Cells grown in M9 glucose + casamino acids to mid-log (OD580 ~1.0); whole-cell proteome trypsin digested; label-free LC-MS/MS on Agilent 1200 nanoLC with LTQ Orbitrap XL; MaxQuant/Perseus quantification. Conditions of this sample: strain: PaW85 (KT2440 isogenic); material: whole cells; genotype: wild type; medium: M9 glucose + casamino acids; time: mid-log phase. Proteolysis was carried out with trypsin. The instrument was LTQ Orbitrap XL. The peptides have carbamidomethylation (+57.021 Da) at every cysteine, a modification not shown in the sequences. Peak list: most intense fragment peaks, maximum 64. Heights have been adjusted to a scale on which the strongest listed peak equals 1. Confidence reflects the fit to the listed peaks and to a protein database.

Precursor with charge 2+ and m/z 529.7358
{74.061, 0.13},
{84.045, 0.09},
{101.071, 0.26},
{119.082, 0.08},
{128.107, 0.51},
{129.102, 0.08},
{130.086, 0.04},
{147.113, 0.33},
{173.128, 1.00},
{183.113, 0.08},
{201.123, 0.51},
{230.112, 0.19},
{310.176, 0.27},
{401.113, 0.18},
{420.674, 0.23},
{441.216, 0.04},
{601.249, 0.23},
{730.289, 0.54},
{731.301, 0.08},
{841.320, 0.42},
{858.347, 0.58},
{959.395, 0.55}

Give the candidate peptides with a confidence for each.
{"VTQECMYK": "99%"}

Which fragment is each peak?
74.061 is imm. T; 84.045 is imm. E-H2O; 101.071 is imm. Q; 129.102 is y1-H2O; 130.086 is y1-NH3; 147.113 is y1; 173.128 is a2; 183.113 is b2-H2O; 201.123 is b2; 230.112 is int(TQ); 310.176 is y2; 420.674 is y6-H2O(2+); 441.216 is y3; 601.249 is y4; 730.289 is y5; 841.320 is y6-NH3; 858.347 is y6; 959.395 is y7

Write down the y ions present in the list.
y1, y2, y3, y4, y5, y6 and y7.

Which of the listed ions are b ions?
b2.

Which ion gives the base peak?
m/z 173.128 represents a2, namely the first 2 residues (VT), charge 1+, minus CO.